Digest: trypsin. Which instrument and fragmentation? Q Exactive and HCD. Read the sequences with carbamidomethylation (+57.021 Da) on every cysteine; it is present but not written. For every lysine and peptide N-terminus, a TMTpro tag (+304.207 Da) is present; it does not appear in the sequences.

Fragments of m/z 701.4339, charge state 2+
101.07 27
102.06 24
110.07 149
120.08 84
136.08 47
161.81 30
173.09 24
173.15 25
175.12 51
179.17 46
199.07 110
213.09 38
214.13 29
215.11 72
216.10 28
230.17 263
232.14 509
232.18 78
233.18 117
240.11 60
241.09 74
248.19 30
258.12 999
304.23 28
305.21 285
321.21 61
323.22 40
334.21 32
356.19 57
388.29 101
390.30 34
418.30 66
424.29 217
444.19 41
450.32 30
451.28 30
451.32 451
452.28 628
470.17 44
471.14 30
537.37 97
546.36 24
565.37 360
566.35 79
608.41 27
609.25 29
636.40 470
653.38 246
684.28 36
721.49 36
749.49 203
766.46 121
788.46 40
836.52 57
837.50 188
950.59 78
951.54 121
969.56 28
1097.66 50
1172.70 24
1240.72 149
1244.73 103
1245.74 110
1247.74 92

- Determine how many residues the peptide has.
  7 residues in total.

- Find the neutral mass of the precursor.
  In daltons, 1400.853, from (m/z − 1.00728) × 2.

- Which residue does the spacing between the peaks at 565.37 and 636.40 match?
  The observed gap, 71.03, agrees with the residue mass of alanine (A), 71.04.

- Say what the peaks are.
  120.08 imm(F), 305.21 whole tag, 424.29 a1, 451.32 y1, 452.28 b1, 537.37 a2, 565.37 b2, 566.35 y2, 608.41 a3, 636.40 b3, 653.38 y3, 721.49 a4, 749.49 b4, 766.46 y4, 836.52 b5, 837.50 y5, 950.59 y6, 951.54 b6

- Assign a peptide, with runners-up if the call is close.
  FIALSDK
Match probability: 0.99

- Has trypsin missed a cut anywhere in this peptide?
  No.

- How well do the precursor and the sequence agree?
  Compared with the calculated m/z (701.4335), the error amounts to +0.6 ppm.

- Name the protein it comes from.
  NAD-dependent protein deacetylase sirtuin-1 (SIRT1, Q96EB6), residues 329 to 335.